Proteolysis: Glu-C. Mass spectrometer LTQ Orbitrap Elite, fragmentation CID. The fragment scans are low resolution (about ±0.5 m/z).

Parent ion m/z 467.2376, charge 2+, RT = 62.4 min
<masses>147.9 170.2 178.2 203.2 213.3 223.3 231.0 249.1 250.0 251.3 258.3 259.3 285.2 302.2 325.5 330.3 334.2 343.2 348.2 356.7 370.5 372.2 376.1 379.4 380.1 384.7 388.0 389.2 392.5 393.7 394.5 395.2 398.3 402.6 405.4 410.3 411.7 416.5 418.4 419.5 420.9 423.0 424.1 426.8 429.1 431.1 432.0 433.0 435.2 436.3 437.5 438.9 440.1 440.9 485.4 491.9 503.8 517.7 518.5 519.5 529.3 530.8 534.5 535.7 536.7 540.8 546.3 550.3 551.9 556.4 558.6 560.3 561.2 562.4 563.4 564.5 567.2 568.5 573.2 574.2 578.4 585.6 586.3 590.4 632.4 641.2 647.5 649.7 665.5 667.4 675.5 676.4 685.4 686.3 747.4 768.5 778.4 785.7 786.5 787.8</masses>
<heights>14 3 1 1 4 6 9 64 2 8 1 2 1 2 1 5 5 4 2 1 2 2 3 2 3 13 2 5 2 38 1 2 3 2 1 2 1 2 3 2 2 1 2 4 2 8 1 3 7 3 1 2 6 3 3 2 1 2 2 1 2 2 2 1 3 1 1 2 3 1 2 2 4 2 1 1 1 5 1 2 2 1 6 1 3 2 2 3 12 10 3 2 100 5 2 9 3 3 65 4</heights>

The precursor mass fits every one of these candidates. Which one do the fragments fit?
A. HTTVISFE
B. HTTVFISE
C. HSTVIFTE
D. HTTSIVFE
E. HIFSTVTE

Answer: E

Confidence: very high
Peak assignments: y1 147.9, a2 223.3, y2-H2O 231.0, y2 249.1, b2 251.3, b3-H2O 380.1, b7-H2O++ 384.7, b7++ 393.7, b3 398.3, y4-H2O 431.1, y4-H2O isotope 432.0, b4 485.4, b5 586.3, b6-H2O 667.4, b6 685.4, b6 isotope 686.3, b7-H2O 768.5, y7-H2O 778.4, b7 786.5